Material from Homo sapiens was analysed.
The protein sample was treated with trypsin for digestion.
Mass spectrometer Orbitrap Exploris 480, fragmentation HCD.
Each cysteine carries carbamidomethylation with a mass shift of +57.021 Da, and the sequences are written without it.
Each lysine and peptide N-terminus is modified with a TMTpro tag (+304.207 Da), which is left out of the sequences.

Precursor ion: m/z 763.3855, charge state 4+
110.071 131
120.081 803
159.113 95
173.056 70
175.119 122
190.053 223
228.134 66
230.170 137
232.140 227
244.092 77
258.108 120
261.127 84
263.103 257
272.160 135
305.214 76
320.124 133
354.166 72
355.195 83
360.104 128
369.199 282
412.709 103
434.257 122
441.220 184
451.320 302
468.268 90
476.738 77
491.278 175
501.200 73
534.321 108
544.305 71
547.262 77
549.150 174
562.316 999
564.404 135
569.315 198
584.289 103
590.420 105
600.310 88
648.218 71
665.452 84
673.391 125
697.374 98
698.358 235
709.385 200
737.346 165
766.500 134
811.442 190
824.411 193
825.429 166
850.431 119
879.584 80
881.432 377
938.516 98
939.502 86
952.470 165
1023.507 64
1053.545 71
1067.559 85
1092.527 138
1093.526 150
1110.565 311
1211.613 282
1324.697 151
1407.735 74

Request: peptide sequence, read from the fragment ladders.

Precursor m/z = 763.3855, charge = 4+, neutral mass = 3049.513 Da.

Beginning at water plus a proton (19.018), read the y ions from the C-terminus:
y1 175.119: +156.101 = R
y2 232.140: +57.021 = G
y3 369.199: +137.059 = H
y4 468.268: +99.069 = V
y5 569.315: +101.047 = T
y6 698.358: +129.043 = E
y7 811.442: +113.084 = L/I
y8 939.502: +128.060 = Q
y9 1053.545: +114.043 = N
y10 1110.565: +57.020 = G
y11 1211.613: +101.048 = T
y12 1324.697: +113.084 = L/I
Delta (MH+ - last y): 1725.82 = a stretch that the mass alone does not identify

b ions in order from the N-terminus, measured from a proton (1.007):
b1 434.257: +433.250 = E with the terminal +304.21
b2 491.278: +57.021 = G
b3 562.316: +71.038 = A
b4 709.385: +147.069 = F
b5 824.411: +115.026 = D
b6 881.432: +57.021 = G
b7 952.470: +71.038 = A
b8 1023.507: +71.037 = A

Across the two ladders, b 1023.507 to the complement of y 1324.697: 703.32 = a stretch that the mass alone does not identify

Partial sequence: EGAFDGAA(703.32 Da)LTGNQLETVHGR. I and L are not distinguished.

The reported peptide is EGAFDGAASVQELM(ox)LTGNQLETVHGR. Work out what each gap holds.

SVQELM(ox) accounts for the 703.32 gap (calc. 703.321).
The whole peptide comes to 3049.510 Da, against 3049.513 measured.

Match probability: 99%
Explained peaks:
- 110.071: immonium H
- 120.081: immonium F
- 173.056: int DG
- 175.119: y1
- 228.134: int VQ
- 232.140: y2
- 244.092: int DGA
- 258.108: int QE
- 261.127: int LM(ox)
- 263.103: int FD
- 272.160: int LTG
- 305.214: intact tag
- 320.124: int FDG
- 369.199: y3
- 434.257: b1
- 468.268: y4
- 491.278: b2
- 534.321: a3
- 544.305: b3-H2O
- 562.316: b3
- 569.315: y5
- 698.358: y6
- 709.385: b4
- 811.442: y7
- 824.411: b5
- 881.432: b6
- 939.502: y8
- 952.470: b7
- 1023.507: b8
- 1053.545: y9
- 1092.527: b9-H2O
- 1093.526: b9-H2O isotope
- 1110.565: y10
- 1211.613: y11
- 1324.697: y12
- 1407.735: y13-CH4SO